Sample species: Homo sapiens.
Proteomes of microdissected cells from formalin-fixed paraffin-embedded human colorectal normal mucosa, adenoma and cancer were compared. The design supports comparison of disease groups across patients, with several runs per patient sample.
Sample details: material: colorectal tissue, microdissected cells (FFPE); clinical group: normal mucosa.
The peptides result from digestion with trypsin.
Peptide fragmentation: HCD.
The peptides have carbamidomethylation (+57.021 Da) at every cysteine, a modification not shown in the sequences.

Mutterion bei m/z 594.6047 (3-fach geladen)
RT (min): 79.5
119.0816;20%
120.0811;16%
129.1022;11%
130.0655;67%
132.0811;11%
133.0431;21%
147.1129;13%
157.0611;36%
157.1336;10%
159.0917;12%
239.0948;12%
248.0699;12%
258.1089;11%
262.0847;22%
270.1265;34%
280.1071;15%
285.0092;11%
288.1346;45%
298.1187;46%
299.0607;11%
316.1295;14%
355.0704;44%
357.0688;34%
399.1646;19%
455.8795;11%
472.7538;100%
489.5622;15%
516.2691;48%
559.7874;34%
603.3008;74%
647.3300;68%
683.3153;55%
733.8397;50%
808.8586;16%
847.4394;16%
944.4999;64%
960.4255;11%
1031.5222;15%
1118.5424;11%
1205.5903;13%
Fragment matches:
y1-H2O: 129.1022
immonium C(cam): 133.0431
y1: 147.1129
immonium W: 159.0917
CS internal: 248.0699
TC internal: 262.0847
a2: 288.1346
b2-H2O: 298.1187
b2: 316.1295
b3-H2O: 399.1646
y12³⁺: 455.8795
y8²⁺: 472.7538
y13³⁺: 489.5622
y9²⁺: 516.2691
y10²⁺: 559.7874
y11²⁺: 603.3008
y5: 647.3300
y12²⁺: 683.3153
y13²⁺: 733.8397
y7: 847.4394
y8: 944.4999
y9: 1031.5222
y11: 1205.5903
Candidates: {"EWTCSSSPSLPRSCK": 0.99}
Monoisotopic mass: 1780.7873 Da | Precursor mass error: +2.8 ppm | Intensity explained: 68% | Cleavages seen: 9 of 14 | Organism: Homo sapiens | Observed mass: 1780.792 Da | Stretches of unproven order: E1-W2, S9-L10, P11-C14